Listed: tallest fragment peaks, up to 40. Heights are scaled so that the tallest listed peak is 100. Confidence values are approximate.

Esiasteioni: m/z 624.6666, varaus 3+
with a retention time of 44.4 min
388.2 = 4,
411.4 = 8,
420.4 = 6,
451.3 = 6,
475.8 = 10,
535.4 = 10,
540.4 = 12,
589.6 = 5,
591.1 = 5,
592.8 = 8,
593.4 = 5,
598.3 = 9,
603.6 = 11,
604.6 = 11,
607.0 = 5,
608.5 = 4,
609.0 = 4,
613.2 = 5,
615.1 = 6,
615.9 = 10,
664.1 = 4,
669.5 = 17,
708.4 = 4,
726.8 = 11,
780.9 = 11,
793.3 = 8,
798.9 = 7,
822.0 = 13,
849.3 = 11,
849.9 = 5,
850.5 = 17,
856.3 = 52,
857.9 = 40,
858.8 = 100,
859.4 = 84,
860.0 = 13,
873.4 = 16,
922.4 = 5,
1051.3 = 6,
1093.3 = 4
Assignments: 411.4 y4^2+; 420.4 b1; 475.8 y5^2+; 535.4 b2; 540.4 y6^2+; 669.5 y8^2+; 708.4 y3; 726.8 y9^2+; 793.3 b4; 849.9 b9^2+; 922.4 b5
Call: (+304.21)-DDEEEELK(+304.21)TR (99%)
Modifications: a TMTpro tag on the N-terminus and a TMTpro tag on K8 | Cleavages seen: 7 of 9 | From protein: Beta-catenin-like protein 1 (Ctnnbl1, Q9CWL8) | Location: 20-29 | Taxon: Mus musculus | Stretches of unproven order: K8-T9

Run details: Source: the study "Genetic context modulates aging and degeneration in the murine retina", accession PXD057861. The analysed material came from Mus musculus. Recorded for this sample: material: retina; mixed conditions: nine mouse strains at 4, 12 and 18 months, both sexes, plus pooled carrier channel. Protease for the digest: trypsin. Acquired on Orbitrap Eclipse with CID. Expect fragment mass errors of up to 0.5 m/z.